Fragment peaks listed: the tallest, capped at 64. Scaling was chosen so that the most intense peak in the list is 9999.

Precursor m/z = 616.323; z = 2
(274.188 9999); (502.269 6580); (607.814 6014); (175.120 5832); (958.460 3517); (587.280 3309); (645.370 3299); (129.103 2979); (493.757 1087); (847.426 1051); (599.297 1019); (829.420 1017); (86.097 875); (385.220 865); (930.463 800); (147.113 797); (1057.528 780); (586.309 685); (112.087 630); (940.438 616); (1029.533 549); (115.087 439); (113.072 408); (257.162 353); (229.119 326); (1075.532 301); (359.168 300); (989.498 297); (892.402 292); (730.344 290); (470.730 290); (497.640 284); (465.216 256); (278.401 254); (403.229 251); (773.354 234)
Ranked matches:
#1 LDRSDGGKEVR: 99%
PTMs: none; Formula: C49H86N18O19; Backbone bonds with an ion: 6 of 10; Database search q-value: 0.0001; Species: Mus musculus; Order not shown by the fragments: L1-D2, S4-D5, G6-K8
Ions assigned: y2 = 274.188, y9(2+) = 502.269, precursor-NH3(2+) = 607.814, y1 = 175.120, b9 = 958.460, b5 = 587.280, y6 = 645.370, y9-NH3(2+) = 493.757, y8 = 847.426, b8 = 829.420, L/I immonium = 86.097, b3 = 385.220, a9 = 930.463, b10 = 1057.528, R-NH3 immonium = 112.087, a10 = 1029.533, y2-NH3 = 257.162, b2 = 229.119, int(DRS) = 359.168, b9-H2O(2+) = 470.730, y3 = 403.229

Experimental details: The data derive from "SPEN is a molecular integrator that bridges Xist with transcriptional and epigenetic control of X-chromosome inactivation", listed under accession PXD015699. Sample species: Mus musculus. Conditions of this sample: material: nuclear extract; extract: GFP-trap immunoprecipitate. Digestion of the proteins employed trypsin. Fragmentation by HCD; spectra measured on Q Exactive HF-X.